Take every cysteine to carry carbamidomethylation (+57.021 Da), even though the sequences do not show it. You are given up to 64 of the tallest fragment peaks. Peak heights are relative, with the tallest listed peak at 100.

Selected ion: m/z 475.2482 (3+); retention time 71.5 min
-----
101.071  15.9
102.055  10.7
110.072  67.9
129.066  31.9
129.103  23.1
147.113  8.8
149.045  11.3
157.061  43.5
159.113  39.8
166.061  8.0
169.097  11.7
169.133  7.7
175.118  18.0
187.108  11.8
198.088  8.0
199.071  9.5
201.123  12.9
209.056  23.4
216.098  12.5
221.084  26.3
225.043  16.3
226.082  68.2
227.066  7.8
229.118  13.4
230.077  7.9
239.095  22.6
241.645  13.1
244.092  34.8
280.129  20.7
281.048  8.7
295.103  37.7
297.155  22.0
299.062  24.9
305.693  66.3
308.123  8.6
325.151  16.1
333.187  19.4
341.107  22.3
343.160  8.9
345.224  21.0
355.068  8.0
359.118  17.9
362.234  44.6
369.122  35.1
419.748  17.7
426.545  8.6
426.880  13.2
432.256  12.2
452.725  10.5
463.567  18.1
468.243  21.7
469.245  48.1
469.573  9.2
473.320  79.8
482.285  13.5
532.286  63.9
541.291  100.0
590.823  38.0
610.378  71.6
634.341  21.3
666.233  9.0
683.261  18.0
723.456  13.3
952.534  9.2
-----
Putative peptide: (fo)-QSVENDIHGLRK
Estimated confidence: 90%
Alternative assignments: -
Molecular formula: C59H98N20O21
Theoretical neutral mass: 1422.7215 Da
Bonds covered: 9 of 11
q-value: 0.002
Protein match: Keratin, type I cytoskeletal 18 (KRT18, P05783)
Species: Homo sapiens
Assignments: 101.071 imm Q; 102.055 imm E; 110.072 imm H; 129.066 a1+; 129.103 y1-H2O+; 147.113 y1+; 157.061 b1+; 159.113 int SV-CO; 169.097 int SV-H2O; 187.108 int SV; 201.123 int VE-CO; 216.098 a2+; 226.082 b2-H2O+; 227.066 b2-NH3+; 229.118 int VE; 230.077 int ND; 244.092 b2+; 305.693 y5++; 325.151 b3-H2O+; 341.107 int END-H2O; 343.160 b3+; 359.118 int END; 362.234 y6++; 419.748 y7++; 469.245 parent-H2O+++; 469.573 parent-NH3+++; 473.320 y4+; 532.286 y9-H2O++; 541.291 y9++; 590.823 y10++; 610.378 y5+; 634.341 y11++; 683.261 b6-H2O+; 723.456 y6+; 952.534 y8+

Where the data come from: Sample origin: Homo sapiens. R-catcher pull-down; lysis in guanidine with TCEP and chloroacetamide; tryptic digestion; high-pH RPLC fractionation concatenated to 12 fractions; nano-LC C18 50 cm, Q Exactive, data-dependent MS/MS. Experimental condition: material: cell line lysate, R-catcher-enriched proteins; treatment: R-catcher pull-down (N-terminal arginylation binder); extract: whole-protein tryptic digest, high-pH RPLC fractionated; fraction: high-pH fraction 02. Digestion of the proteins employed trypsin. Instrument: Q Exactive, HCD.